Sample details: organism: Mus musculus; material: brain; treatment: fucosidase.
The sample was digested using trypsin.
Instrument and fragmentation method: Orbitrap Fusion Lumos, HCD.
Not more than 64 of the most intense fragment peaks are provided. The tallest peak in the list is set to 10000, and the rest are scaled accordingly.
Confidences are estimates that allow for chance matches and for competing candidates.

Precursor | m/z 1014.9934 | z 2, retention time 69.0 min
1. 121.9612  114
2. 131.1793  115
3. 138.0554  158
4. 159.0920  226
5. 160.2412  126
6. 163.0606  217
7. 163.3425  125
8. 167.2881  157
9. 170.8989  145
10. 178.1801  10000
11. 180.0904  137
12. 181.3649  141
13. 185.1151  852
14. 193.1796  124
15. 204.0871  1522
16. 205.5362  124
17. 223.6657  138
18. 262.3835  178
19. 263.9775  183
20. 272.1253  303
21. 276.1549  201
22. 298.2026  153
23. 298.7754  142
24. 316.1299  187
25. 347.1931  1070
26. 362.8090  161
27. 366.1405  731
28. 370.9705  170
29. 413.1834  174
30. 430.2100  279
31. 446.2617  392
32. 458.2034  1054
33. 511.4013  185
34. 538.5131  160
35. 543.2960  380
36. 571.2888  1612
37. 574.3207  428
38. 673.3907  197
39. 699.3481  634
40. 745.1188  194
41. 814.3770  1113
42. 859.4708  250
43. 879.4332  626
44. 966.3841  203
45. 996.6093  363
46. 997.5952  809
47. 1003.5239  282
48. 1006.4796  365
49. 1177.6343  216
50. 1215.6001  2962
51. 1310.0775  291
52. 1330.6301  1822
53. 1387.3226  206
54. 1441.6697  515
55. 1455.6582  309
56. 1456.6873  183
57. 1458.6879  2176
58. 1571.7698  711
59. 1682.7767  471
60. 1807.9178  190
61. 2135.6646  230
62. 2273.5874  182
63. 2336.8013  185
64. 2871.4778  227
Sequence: AAEWIQDPDGSWVQVAEK
Confidence in the match: very strong
Modified residues: none | Molecular formula: C91H133N23O30 | Theoretical neutral mass: 2027.9589 Da | Error: +6.6 ppm | Share of listed intensity explained: 48% | From protein: Immunoglobulin superfamily member 8 (Igsf8, Q8R366) | Protein positions: 270-287 | Precursor neutral mass: 2027.972 Da | Specificity: one end was not made by the enzyme
Ions assigned:
y2 276.1549
y3 347.1931
y4 446.2617
y5 574.3207
y6 673.3907
y7 859.4708
y9 1003.5239
y11 1215.6001
y12 1330.6301
y13 1458.6879
y14 1571.7698
y15^2+ 879.4332
b3 272.1253
b4 458.2034
b5 571.2888
b6 699.3481
b7 814.3770
b13 1455.6582
b15 1682.7767
y13-NH3 1441.6697
a4 430.2100
a5 543.2960
p-NH3^2+ 1006.4796
internal EW 316.1299
immonium W 159.0920